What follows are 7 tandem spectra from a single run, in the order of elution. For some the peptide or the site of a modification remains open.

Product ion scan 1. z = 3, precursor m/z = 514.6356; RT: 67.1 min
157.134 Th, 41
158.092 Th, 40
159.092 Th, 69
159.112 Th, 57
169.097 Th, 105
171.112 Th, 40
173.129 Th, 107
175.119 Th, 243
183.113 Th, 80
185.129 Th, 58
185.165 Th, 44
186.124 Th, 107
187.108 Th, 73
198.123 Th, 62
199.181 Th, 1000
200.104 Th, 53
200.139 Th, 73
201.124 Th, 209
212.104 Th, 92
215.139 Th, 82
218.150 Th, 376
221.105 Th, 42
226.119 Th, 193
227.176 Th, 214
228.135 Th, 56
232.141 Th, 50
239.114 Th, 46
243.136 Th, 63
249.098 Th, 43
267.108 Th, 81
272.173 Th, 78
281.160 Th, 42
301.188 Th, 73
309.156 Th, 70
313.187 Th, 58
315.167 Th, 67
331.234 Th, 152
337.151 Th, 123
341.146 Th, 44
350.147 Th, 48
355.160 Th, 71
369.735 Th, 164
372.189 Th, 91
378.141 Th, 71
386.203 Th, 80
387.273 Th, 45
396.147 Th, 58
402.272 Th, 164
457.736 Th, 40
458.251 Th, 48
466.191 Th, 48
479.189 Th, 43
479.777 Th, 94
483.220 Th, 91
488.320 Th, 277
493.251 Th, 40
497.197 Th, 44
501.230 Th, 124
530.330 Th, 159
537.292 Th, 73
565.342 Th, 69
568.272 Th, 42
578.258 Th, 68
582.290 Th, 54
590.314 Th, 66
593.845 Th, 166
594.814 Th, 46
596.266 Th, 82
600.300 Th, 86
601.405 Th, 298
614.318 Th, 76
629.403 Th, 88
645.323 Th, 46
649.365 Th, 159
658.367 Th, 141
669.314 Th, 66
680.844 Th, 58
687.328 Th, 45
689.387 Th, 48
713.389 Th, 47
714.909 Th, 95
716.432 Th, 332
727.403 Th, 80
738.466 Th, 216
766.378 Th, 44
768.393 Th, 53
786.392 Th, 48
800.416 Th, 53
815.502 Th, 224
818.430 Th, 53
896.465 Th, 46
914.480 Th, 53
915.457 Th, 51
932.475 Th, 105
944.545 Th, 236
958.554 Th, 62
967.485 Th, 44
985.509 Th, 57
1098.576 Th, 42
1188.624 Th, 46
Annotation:
- 218.150: y2
- 331.234: y3
- 402.272: y4
- 530.330: y5
- 629.403: y6
- 716.432: y7
- 815.502: y8
- 944.545: y9
- 593.845: y11^2
- 658.367: y12^2
- 714.909: y13^2
- 227.176: b2
- 727.403: b6
- 200.139: y2-H2O
- 201.124: y2-NH3
- 649.365: y12-H2O^2
- 689.387: b13-H2O^2
- 199.181: a2
- 313.187: int(QAL)
- 315.167: int(SVQ)
- 372.189: int(EGK(+57.02))
- 386.203: int(SVQA)
- 501.230: int(EGK(+57.02)E)
Leading candidate: LLEGK(+57.02)EVSVQALAK
Assignment confidence: 75%
Other contenders: none in contention

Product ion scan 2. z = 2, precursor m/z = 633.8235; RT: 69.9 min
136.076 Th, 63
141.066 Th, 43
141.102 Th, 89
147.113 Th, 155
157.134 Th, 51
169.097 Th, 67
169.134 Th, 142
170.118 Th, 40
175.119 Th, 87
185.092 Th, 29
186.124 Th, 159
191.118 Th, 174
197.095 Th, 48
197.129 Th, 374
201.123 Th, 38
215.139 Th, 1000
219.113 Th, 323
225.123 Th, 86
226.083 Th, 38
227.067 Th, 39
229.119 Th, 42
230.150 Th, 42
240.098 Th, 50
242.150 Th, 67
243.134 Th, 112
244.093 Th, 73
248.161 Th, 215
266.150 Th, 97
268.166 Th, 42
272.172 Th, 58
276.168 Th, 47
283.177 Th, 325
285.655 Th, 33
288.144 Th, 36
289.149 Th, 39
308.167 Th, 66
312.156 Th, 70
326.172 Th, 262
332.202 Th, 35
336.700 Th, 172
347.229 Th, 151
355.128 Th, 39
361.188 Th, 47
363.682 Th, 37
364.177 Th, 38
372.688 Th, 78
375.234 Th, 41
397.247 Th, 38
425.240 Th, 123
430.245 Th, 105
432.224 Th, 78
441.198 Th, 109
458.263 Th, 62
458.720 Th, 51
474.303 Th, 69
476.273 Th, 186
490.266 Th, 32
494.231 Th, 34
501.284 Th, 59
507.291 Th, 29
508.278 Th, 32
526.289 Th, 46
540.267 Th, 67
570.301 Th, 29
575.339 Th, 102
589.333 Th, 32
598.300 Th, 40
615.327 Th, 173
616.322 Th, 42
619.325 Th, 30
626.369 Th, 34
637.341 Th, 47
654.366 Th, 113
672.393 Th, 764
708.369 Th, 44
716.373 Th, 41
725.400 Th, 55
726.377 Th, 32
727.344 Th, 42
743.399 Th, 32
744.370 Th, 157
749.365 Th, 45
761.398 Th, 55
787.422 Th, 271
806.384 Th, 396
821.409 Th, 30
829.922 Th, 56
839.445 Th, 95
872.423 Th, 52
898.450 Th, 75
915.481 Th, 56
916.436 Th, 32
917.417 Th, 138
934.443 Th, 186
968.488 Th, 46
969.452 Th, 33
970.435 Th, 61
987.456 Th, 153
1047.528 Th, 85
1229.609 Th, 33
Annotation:
- 175.119: y1
- 276.168: y2
- 375.234: y3
- 474.303: y4
- 589.333: y5
- 749.365: y6
- 806.384: y7
- 934.443: y8
- 1047.528: y9
- 219.113: b2
- 332.202: b3
- 916.436: y8-H2O
- 917.417: y8-NH3
- 458.720: y8-H2O^2
- 191.118: a2
Leading candidate: FALQGC(+57.02)DVVTR as its M+1 isotope
Assignment confidence: 99%
Other contenders: none in contention
Matched intensity: 17%
Protein: Immulectin (692630, Q7Z1E5)
Position in protein: 120-130

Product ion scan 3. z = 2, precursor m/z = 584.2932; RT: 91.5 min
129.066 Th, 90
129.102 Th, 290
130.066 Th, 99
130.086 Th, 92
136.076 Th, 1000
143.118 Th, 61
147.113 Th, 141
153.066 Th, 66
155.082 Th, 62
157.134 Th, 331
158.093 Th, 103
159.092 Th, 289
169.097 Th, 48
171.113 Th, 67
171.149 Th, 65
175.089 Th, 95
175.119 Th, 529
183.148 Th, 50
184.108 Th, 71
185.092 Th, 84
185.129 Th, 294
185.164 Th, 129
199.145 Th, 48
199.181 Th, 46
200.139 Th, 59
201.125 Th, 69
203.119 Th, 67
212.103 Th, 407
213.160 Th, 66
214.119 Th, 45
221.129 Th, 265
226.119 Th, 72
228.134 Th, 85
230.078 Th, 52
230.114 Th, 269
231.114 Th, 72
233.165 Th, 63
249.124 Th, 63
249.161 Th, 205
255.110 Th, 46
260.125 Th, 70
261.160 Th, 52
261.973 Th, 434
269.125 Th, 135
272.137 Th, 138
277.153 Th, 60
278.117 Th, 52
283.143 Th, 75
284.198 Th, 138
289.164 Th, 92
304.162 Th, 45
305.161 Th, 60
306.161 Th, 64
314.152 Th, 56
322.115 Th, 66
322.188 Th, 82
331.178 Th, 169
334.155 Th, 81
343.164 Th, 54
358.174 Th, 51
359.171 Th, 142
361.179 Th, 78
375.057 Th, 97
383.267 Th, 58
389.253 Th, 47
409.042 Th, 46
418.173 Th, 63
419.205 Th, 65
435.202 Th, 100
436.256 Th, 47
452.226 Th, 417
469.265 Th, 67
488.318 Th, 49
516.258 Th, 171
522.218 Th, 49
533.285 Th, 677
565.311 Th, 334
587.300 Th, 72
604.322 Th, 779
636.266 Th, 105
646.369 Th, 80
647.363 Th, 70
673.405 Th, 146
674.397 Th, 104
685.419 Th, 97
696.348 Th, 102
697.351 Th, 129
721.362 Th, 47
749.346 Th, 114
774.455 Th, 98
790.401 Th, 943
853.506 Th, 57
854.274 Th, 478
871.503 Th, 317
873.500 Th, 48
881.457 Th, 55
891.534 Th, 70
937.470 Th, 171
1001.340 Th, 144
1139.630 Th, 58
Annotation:
- 175.119: y1
- 322.188: y2
- 533.285: y4
- 604.322: y5
- 790.401: y6
- 937.470: y7
- 129.066: b2
- 230.114: b3
- 158.093: y1-NH3
- 305.161: y2-NH3
- 419.205: y3-NH3
- 516.258: y4-NH3
- 587.300: y5-NH3
- 212.103: b3-H2O
- 359.171: b4-H2O
- 283.143: int(APN)
- 435.202: int(TFW)
- 159.092: immonium W
Leading candidate: GATFWAPNFR as its M+1 isotope
Assignment confidence: 99%
Other contenders: none in contention
Matched intensity: 34%
Protein: UBR-type domain-containing protein (A0A8R1WJC9)
Position in protein: 642-651

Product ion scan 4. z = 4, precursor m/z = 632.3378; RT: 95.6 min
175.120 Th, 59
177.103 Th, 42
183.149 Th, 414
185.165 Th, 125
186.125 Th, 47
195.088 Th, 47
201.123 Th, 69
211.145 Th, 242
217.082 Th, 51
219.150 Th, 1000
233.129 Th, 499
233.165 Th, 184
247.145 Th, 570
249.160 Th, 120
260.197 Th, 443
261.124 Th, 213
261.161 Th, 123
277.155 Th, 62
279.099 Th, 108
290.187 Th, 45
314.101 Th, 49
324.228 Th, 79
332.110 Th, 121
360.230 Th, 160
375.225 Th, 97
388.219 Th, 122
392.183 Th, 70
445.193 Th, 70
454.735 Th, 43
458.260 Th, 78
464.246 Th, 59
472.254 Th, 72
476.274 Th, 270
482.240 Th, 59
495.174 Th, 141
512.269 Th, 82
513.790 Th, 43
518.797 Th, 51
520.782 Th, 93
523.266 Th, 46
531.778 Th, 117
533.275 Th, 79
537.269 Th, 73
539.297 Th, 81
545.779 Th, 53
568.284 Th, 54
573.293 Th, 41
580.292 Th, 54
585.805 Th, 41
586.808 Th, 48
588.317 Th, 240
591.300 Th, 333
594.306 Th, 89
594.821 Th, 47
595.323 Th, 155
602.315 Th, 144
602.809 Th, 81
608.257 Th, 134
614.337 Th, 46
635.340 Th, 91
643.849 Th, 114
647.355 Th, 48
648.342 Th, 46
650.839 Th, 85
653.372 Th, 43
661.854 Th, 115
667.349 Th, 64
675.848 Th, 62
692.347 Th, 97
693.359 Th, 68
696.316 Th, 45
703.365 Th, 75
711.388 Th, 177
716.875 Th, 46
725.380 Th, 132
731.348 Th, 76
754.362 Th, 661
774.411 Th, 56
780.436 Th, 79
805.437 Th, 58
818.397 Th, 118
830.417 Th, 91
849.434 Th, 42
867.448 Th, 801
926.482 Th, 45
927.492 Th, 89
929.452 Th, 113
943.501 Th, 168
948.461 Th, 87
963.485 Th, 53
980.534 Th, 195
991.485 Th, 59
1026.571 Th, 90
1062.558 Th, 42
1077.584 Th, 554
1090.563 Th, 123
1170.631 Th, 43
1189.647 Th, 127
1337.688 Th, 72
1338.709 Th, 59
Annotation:
- 260.197: y2
- 375.225: y3
- 476.274: y4
- 591.300: y5
- 754.362: y6
- 867.448: y7
- 980.534: y8
- 1077.584: y9
- 539.297: y9^2
- 1337.688: y11
- 247.145: b2
- 360.230: b3
- 653.372: b6
- 1026.571: b9
- 513.790: b9^2
- 1189.647: b10
- 595.323: b10^2
- 643.849: b11^2
- 725.380: b12^2
- 458.260: y4-H2O
- 573.293: y5-H2O
- 849.434: y7-H2O
- 586.808: b10-NH3^2
- 635.340: b11-NH3^2
- 716.875: b12-NH3^2
- 219.150: a2
- 183.149: int(PI-CO)
- 195.088: int(GH)
- 211.145: int(PI)
- 217.082: int(DT)
- 233.129: int(YP-CO)
- 233.165: int(FL-CO)
- 249.160: int(LY-CO)
- 261.124: int(YP)
- 261.161: int(FL)
- 277.155: int(LY)
- 279.099: int(YD)
- 314.101: int(DTD-H2O)
- 324.228: int(PIL)
- 332.110: int(DTD)
- 392.183: int(LYD)
- 445.193: int(DTDL)
- 495.174: int(YDTD)
- 533.275: int(SK(+57.02)YP)
- 537.269: int(TSK(+57.02)Y)
- 602.315: int(PILYD)
- 703.365: int(PILYDT)
Leading candidate: VFLVGHTSK(+57.02)YPYPILYDTDLK
Assignment confidence: 55%
Other contenders: VFLVGH(+57.02)TSKYPYPILYDTDLK, 15%

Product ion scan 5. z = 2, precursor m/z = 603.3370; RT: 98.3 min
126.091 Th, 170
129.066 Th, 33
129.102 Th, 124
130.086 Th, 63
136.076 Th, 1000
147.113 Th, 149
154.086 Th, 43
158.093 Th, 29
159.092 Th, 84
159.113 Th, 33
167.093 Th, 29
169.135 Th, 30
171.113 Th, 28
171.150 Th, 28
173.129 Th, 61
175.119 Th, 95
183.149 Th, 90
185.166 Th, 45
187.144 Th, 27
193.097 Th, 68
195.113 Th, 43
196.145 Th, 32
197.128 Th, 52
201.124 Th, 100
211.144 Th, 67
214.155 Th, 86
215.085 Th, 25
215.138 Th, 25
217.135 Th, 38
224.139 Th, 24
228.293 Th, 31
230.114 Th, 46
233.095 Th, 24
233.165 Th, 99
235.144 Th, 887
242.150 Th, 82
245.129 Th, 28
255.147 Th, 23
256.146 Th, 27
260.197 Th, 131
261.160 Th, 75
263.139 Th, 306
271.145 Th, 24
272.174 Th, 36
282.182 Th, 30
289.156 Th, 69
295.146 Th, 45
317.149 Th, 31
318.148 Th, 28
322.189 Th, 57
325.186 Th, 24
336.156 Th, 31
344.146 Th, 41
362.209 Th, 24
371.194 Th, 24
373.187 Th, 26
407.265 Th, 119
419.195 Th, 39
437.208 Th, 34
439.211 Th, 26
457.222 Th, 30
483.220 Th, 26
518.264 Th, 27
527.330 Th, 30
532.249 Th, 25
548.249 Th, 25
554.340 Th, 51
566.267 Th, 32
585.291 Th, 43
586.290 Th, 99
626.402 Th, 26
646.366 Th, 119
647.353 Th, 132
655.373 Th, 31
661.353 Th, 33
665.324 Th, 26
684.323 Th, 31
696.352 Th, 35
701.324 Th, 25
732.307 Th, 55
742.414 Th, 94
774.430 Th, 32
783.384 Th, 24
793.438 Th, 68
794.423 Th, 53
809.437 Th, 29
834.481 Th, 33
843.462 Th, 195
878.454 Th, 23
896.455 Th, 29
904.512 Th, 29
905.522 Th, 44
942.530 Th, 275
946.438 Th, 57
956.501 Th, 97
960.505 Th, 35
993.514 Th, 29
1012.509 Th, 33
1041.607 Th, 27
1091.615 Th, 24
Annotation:
- 147.113: y1
- 260.197: y2
- 407.265: y3
- 554.340: y4
- 742.414: y6
- 843.462: y7
- 942.530: y8
- 1041.607: y9
- 263.139: b2
- 362.209: b3
- 129.102: y1-H2O
- 130.086: y1-NH3
- 245.129: b2-H2O
- 235.144: a2
- 173.129: int(VT-CO)
- 201.124: int(VT)
- 233.165: int(FL-CO)
- 261.160: int(FL)
- 295.146: int(FF)
- 318.148: int(STF-H2O)
- 336.156: int(STF)
- 136.076: immonium Y
Leading candidate: YVVTSTFFLK as its M+1 isotope
Assignment confidence: 99%
Other contenders: none in contention
Matched intensity: 53%

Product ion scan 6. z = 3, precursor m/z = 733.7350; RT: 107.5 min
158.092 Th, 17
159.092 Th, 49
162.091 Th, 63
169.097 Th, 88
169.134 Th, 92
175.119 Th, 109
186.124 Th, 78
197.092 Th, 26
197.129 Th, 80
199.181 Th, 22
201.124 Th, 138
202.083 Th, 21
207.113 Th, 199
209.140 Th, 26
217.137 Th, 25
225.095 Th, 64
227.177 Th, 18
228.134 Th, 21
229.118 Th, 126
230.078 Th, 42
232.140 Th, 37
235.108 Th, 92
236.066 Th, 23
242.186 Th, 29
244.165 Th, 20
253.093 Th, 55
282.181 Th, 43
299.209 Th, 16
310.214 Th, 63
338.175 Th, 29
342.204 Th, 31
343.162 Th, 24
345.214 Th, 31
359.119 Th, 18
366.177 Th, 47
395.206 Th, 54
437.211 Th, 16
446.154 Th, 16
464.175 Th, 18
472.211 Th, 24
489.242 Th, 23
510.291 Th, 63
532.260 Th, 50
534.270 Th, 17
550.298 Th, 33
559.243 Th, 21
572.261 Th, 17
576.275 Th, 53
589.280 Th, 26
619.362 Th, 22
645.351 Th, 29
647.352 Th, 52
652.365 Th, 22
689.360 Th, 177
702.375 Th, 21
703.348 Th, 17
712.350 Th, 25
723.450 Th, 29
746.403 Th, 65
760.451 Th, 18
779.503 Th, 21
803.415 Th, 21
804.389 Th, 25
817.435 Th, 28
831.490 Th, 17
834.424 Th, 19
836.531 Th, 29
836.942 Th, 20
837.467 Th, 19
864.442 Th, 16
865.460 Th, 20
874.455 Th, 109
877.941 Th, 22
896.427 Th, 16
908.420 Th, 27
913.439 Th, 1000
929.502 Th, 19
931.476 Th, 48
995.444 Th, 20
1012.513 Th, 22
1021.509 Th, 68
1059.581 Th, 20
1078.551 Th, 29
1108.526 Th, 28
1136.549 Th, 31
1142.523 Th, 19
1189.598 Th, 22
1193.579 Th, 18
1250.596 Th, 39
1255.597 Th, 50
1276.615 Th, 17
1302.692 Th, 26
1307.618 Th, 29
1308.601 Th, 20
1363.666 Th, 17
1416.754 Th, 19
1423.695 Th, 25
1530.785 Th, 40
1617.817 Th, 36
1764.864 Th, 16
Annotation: none
Leading candidate: unassigned

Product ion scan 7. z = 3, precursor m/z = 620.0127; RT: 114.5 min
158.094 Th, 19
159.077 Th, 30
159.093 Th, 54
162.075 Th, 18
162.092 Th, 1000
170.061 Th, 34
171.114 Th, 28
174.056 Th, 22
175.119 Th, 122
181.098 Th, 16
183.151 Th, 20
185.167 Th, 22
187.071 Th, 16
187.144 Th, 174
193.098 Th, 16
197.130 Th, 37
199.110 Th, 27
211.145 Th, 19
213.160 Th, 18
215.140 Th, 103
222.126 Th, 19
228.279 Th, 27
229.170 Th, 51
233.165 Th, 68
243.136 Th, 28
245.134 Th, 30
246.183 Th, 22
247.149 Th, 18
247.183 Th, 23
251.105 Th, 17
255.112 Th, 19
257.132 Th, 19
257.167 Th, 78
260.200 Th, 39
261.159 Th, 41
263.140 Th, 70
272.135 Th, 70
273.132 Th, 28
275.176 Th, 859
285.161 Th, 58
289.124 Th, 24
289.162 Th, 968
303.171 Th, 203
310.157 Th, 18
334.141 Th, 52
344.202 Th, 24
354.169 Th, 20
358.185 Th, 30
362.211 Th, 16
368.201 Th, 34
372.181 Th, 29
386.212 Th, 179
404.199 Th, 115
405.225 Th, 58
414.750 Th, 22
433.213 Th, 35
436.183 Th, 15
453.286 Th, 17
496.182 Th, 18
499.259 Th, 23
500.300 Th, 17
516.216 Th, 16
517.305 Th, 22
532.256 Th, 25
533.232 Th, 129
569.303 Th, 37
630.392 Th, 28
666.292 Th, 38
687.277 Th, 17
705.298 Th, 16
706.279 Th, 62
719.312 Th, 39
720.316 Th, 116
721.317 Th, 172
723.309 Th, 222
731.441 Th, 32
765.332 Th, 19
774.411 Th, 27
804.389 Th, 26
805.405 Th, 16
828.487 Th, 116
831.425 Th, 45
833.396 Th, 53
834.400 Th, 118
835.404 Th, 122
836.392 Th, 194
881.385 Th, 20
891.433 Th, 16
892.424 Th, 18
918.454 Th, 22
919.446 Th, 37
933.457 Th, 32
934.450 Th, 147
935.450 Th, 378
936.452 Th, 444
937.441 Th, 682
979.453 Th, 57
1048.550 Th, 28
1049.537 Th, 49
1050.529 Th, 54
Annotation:
- 260.200: y2
- 517.305: y5
- 630.392: y6
- 731.441: y7
- 828.487: y8
- 414.750: y8^2
- 187.071: b2
- 334.141: b3
- 433.213: b4
- 804.389: b7
- 159.077: a2
Leading candidate: DAFVLEEILPTLAADLK
Assignment confidence: 55%
Other contenders: none in contention

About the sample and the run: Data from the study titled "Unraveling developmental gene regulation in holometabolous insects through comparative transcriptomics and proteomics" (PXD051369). organism=Bombyx mori. The sample: material: whole animal; time: egg, freshly laid (white); stage: egg. The protease used was trypsin. The spectra come from Orbitrap Exploris 480, and fragmentation was by HCD.